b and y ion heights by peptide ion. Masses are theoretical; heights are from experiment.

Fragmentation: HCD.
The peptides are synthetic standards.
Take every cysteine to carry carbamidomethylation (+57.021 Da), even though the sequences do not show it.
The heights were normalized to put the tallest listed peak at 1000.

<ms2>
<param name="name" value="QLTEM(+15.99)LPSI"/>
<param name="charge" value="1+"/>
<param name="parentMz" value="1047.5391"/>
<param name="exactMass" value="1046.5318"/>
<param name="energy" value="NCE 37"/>
<masses>219.134 242.150 316.187 343.198 472.240</masses>
<heights>333 700 1000 310 397</heights>
<annotation>"y_2" "b_2" "y_3" "b_3" "b_4"</annotation>
</ms2>

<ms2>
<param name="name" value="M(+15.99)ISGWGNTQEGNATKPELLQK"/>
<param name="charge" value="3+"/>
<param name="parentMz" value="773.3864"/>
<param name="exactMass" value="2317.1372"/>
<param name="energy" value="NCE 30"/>
<masses>147.113 261.127 275.171 348.159 388.255 405.180 501.340 591.260 599.843 648.281 664.364 727.435 778.918 835.939 855.530 864.450 956.578 957.489 986.000 1027.615 1029.516 1141.658 1198.679 1327.722 1455.780</masses>
<heights>114 579 136 288 122 63 99 64 53 31 68 622 141 148 76 777 140 236 437 107 1000 41 189 162 46</heights>
<annotation>"y_1" "b_2" "y_2" "b_3" "y_3" "b_4" "y_4" "b_5" "y_11++" "b_6" "y_12++" "y_6" "y_14++" "y_15++" "y_7" "y_16++" "y_8" "y_17++" "y_18++" "y_9" "y_19++" "y_10" "y_11" "y_12" "y_13"</annotation>
</ms2>

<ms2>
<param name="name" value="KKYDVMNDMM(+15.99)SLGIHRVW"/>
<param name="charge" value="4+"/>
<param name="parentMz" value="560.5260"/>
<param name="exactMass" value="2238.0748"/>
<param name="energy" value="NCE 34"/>
<masses>129.102 205.097 257.197 268.147 299.166 304.166 317.682 355.708 383.202 420.261 440.761 460.267 484.277 497.737 535.287 557.795 597.326 623.315 634.356 680.829 710.410 737.850 765.396 767.431 880.515 967.547 994.466 1114.583</masses>
<heights>1000 496 108 34 190 93 25 43 26 60 51 337 178 103 202 179 693 95 287 90 166 93 68 773 155 260 39 37</heights>
<annotation>"b_2++" "y_1" "b_2" "b_4++" "y_4++" "y_2" "b_5++" "y_5++" "b_6++" "b_3" "y_7++" "y_3" "y_8++" "b_8++" "b_4" "y_9++" "y_4" "y_10++" "b_5" "y_11++" "y_5" "y_12++" "b_6" "y_6" "y_7" "y_8" "b_8" "y_9"</annotation>
</ms2>

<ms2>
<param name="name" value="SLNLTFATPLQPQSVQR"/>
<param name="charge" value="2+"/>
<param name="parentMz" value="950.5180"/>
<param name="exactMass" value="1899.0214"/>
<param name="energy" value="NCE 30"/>
<masses>175.119 201.123 303.178 315.166 428.250 489.278 529.298 577.320 714.389 747.404 842.448 848.451 955.532 1052.585 1153.632 1224.670 1371.738 1472.786</masses>
<heights>55 75 36 248 70 26 93 31 483 52 80 48 28 1000 406 336 323 217</heights>
<annotation>"y_1" "b_2" "y_2" "b_3" "b_4" "y_4" "b_5" "y_10++" "y_6" "b_7" "y_7" "b_8" "y_8" "y_9" "y_10" "y_11" "y_12" "y_13"</annotation>
</ms2>

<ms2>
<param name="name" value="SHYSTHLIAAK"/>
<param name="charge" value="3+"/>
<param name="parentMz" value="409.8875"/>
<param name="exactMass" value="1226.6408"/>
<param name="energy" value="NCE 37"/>
<masses>147.113 218.150 225.098 289.187 326.711 357.154 388.162 402.271 413.696 475.194 515.355 576.241 652.414 713.300</masses>
<heights>508 374 1000 320 77 248 248 190 114 42 103 73 51 165</heights>
<annotation>"y_1" "y_2" "b_2" "y_3" "y_6++" "b_6++" "b_3" "y_4" "b_7++" "b_4" "y_5" "b_5" "y_6" "b_6"</annotation>
</ms2>